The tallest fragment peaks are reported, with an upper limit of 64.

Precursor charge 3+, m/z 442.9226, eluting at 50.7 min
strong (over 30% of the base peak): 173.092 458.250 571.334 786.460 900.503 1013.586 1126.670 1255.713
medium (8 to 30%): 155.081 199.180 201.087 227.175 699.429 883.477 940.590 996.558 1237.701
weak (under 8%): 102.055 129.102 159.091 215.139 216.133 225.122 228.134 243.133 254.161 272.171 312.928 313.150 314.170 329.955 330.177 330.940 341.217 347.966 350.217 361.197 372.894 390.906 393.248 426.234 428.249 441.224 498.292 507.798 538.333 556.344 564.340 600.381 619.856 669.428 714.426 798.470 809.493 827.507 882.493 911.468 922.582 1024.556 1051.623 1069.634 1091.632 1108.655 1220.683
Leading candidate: AELLNSKLPRW
Estimated confidence: 99%
Other contenders: none found
Share of listed intensity explained: 85%
Cleavages seen: 9 of 10
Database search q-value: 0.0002
Protein's organism: Homo sapiens
Observed mass: 1325.746 Da
Residues whose order the peaks leave open: R10-W11
Peak labels: 361.197 [y2+], 458.250 [y3+], 571.334 [y4+], 699.429 [y5+], 350.217 [y5++], 786.460 [y6+], 900.503 [y7+], 1013.586 [y8+], 1126.670 [y9+], 1255.713 [y10+], 201.087 [b2+], 314.170 [b3+], 441.224 [y3-NH3+], 882.493 [y7-H2O+], 883.477 [y7-NH3+], 996.558 [y8-NH3+], 498.292 [y8-H2O++], 1108.655 [y9-H2O+], 1237.701 [y10-H2O+], 173.092 [a2+], 199.180 [internal LL-CO], 215.139 [internal EL-CO], 216.133 [internal SK], 225.122 [internal EL-H2O], 227.175 [internal LL], 228.134 [internal LN], 243.133 [internal EL], 254.161 [internal PR], 330.177 [internal NSK], 341.217 [internal LLN], 428.249 [internal LLNS], 102.055 [immonium E], 159.091 [immonium W]

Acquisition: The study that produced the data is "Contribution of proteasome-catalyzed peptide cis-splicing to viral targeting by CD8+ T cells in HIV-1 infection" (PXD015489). Organism(s): Homo sapiens. Keep in mind that nobody digested this sample with a protease before measuring it. Recorded on Orbitrap Fusion Lumos.